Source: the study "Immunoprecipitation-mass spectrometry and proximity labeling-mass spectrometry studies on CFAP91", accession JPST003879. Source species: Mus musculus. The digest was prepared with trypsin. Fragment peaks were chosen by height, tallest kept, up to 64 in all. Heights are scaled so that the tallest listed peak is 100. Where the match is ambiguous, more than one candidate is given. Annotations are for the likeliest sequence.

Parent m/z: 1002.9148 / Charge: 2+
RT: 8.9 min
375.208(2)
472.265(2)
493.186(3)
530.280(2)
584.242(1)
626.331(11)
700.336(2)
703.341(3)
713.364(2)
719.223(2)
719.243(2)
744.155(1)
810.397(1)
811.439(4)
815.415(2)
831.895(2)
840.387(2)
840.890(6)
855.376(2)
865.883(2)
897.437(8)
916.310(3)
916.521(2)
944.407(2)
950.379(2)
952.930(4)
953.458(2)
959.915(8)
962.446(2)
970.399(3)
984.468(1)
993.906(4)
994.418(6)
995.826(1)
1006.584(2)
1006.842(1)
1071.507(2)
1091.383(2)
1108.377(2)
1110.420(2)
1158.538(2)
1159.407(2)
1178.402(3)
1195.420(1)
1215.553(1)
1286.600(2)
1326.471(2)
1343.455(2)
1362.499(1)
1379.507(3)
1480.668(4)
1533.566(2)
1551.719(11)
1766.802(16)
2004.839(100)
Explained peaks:
* 375.208 = y3
* 472.265 = y4
* 626.331 = y6
* 703.341 = y15-H2O^2+
* 713.364 = y7
* 719.243 = b7
* 810.397 = y8
* 831.895 = y18-NH3^2+
* 840.387 = y18^2+
* 897.437 = y9
* 916.310 = b10-H2O
* 950.379 = y20-H2O^2+
* 984.468 = y10
* 993.906 = precursor-H2O^2+
* 994.418 = precursor-NH3^2+
* 1071.507 = y11
* 1091.383 = b12-NH3
* 1108.377 = b12
* 1158.538 = y12
* 1178.402 = b13-NH3
* 1195.420 = b13
* 1215.553 = y13
* 1286.600 = y14
* 1362.499 = b15-NH3
* 1379.507 = b15
* 1480.668 = y16
* 1533.566 = b17
* 1551.719 = y17
* 1766.802 = y19
Proposed sequence: SC(triox)SQAGHAGSSSSPSPGPPMK, probable
Modifications: trioxidation on C2
Elemental formula: C78H125N25O33S2
Theoretical neutral mass: 2003.8313 Da
Precursor error: -8.1 ppm
Intensity explained: 39%
Backbone bonds with an ion: 15 of 20
Protein match: Nuclear transition protein 2 (Tnp2, P11378)
Residues: 40-60
Species: Mus musculus
Order taken from the database: S1-C2, G6-H7, P16-G17, P19-K21